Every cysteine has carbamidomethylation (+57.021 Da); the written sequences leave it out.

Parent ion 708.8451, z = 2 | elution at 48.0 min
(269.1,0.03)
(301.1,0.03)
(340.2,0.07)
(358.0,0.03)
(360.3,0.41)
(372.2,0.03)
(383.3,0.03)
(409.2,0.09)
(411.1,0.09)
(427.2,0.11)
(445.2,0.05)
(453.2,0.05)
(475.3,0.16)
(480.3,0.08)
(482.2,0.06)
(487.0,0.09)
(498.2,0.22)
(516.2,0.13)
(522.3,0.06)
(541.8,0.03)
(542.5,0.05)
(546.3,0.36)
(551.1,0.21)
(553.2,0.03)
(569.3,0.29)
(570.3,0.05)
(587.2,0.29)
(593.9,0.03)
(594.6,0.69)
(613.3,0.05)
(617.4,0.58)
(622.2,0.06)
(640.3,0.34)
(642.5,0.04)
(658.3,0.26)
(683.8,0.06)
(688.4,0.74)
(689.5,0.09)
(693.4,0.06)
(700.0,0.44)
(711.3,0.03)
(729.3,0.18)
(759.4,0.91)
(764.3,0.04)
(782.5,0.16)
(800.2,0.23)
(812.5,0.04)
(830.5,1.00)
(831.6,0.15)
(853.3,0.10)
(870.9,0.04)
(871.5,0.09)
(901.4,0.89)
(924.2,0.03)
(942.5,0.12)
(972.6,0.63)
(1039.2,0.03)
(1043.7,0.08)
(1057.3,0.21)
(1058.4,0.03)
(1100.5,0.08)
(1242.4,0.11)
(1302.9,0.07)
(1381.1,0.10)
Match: GGDSGAAAAAAAADGKR - 99%
PTMs: none | Calculated monoisotopic mass: 1415.6753 Da | Mass error: +0.2 ppm | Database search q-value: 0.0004 | Organism: Trichonephila clavipes | Precursor neutral mass: 1415.676 Da
Matched peaks:
(269.1,0.03) unassigned
(301.1,0.03) unassigned
(340.2,0.07) unassigned
(358.0,0.03) unassigned
(360.3,0.41) y3
(372.2,0.03) unassigned
(383.3,0.03) unassigned
(409.2,0.09) unassigned
(411.1,0.09) unassigned
(427.2,0.11) b6-H2O
(445.2,0.05) b6
(453.2,0.05) unassigned
(475.3,0.16) y4
(480.3,0.08) unassigned
(482.2,0.06) unassigned
(487.0,0.09) y11(2+)
(498.2,0.22) b7-H2O
(516.2,0.13) b7
(522.3,0.06) y12(2+)
(541.8,0.03) y13-H2O(2+)
(542.5,0.05) unassigned
(546.3,0.36) y5
(551.1,0.21) y13(2+)
(553.2,0.03) unassigned
(569.3,0.29) b8-H2O
(570.3,0.05) b8-H2O isotope
(587.2,0.29) b8
(593.9,0.03) unassigned
(594.6,0.69) y14(2+)
(613.3,0.05) unassigned
(617.4,0.58) y6
(622.2,0.06) unassigned
(640.3,0.34) b9-H2O
(642.5,0.04) unassigned
(658.3,0.26) b9
(683.8,0.06) unassigned
(688.4,0.74) y7
(689.5,0.09) y7 isotope
(693.4,0.06) unassigned
(700.0,0.44) precursor-H2O(2+)
(711.3,0.03) b10-H2O
(729.3,0.18) b10
(759.4,0.91) y8
(764.3,0.04) unassigned
(782.5,0.16) b11-H2O
(800.2,0.23) unassigned
(812.5,0.04) y9-H2O
(830.5,1.00) y9
(831.6,0.15) y9 isotope
(853.3,0.10) b12-H2O
(870.9,0.04) unassigned
(871.5,0.09) b12
(901.4,0.89) y10
(924.2,0.03) unassigned
(942.5,0.12) b13
(972.6,0.63) y11
(1039.2,0.03) unassigned
(1043.7,0.08) y12
(1057.3,0.21) b14
(1058.4,0.03) b14 isotope
(1100.5,0.08) y13
(1242.4,0.11) b16
(1302.9,0.07) unassigned
(1381.1,0.10) unassigned

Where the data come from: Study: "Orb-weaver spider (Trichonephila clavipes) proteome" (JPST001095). Taxon: Trichonephila clavipes. Sample conditions: material: dragline silk. The peptides come from proteins digested with trypsin. The instrument used was LTQ Orbitrap. Low-resolution MS/MS; allow 0.5 m/z on fragment masses.